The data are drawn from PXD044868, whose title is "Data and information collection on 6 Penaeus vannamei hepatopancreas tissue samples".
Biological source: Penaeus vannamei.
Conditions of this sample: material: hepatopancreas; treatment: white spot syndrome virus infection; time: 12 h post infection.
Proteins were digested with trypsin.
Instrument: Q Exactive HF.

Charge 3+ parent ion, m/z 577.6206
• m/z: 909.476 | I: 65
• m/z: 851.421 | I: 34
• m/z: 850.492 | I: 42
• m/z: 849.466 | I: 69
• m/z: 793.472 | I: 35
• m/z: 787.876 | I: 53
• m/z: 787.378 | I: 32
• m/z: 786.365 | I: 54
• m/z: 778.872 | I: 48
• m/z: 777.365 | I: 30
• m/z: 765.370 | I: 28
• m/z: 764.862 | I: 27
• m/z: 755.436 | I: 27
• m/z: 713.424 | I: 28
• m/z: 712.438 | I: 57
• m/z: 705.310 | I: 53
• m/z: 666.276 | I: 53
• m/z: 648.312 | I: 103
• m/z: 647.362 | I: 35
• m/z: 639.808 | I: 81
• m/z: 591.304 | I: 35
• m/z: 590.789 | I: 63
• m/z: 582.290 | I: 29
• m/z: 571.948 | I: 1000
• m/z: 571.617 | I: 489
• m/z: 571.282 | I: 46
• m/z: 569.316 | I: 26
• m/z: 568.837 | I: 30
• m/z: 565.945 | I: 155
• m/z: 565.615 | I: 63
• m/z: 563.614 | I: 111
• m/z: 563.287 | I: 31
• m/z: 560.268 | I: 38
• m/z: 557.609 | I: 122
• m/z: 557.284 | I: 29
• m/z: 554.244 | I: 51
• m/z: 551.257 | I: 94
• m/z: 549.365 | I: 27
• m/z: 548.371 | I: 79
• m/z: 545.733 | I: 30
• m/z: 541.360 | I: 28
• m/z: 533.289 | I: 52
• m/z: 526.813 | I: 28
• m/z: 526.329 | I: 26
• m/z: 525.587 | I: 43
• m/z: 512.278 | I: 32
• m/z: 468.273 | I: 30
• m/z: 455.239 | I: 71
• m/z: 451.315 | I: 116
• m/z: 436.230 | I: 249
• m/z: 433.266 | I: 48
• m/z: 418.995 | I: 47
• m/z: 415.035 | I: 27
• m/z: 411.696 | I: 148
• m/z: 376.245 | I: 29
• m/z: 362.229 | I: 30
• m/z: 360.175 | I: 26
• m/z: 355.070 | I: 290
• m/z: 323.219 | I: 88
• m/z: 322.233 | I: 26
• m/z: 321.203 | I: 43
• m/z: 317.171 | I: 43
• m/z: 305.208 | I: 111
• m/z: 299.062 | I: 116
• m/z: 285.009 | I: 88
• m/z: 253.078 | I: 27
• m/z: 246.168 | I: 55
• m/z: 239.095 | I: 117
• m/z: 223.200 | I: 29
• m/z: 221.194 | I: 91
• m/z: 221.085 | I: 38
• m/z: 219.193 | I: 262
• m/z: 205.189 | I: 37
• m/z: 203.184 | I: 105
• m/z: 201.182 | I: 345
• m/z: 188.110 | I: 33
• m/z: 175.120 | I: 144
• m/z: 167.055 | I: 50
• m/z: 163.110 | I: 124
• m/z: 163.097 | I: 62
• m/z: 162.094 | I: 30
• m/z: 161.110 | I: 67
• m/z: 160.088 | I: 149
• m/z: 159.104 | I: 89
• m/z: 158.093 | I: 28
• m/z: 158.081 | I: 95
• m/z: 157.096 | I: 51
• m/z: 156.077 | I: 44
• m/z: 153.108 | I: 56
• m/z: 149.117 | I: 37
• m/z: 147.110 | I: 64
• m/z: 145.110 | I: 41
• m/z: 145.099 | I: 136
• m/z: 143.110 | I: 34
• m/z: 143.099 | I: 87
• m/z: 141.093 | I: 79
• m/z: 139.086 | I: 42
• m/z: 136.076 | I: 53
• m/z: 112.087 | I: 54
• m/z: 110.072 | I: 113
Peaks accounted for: 571.948 precursor-NH3+++ | 571.617 precursor-H2O+++ | 436.230 y_4+ | 411.696 y_7++ | 175.120 y_1+ | 648.312 b_8++ | 551.257 y_5+ | 639.808 b_8-NH3++ | 455.239 b_5++ | 909.476 b_5+ | 112.087 immonium R-NH3 | 136.076 immonium Y | 666.276 y_6+ | 533.289 b_6++ | 554.244 y_10++ | 778.872 b_11++ | 545.733 y_10-NH3++ | 468.273 b_1+ | 582.290 b_7-NH3++ | 158.093 y_1-NH3+
Putative IDs:
1. [iTRAQ8plex]-YRP[Oxidation]GDRDDGFGR, fair